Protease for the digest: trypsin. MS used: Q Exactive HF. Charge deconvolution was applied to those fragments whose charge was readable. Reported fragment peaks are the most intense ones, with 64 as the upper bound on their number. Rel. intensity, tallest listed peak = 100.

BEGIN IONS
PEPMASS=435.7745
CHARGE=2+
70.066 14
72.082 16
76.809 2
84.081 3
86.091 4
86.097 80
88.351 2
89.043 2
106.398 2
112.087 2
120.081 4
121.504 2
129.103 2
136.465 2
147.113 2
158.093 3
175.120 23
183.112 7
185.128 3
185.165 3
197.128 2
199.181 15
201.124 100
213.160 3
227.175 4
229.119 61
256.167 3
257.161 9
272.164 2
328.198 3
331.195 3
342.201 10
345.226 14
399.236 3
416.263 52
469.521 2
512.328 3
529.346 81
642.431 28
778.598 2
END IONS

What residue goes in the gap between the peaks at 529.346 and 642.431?
Measured gap 113.085 versus residue mass 113.084: a match to leucine or isoleucine (L/I).

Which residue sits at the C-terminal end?
R = arginine.

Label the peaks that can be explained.
175.120,y1 +R
345.226,y3 +AV
416.263,y4 +A
529.346,y5 +L
642.431,y6 +I
229.119,b2 +DL
342.201,b3 +I
158.093,y1-NH3
257.161,y2-NH3
328.198,y3-NH3
399.236,y4-NH3
201.124,a2
185.128,internal-LA
199.181,internal-LI-CO
227.175,internal-LI
256.167,internal-LAA
72.082,imm V
86.097,imm L/I
112.087,imm R-NH3

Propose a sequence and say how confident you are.
- DLILAAVR, 99%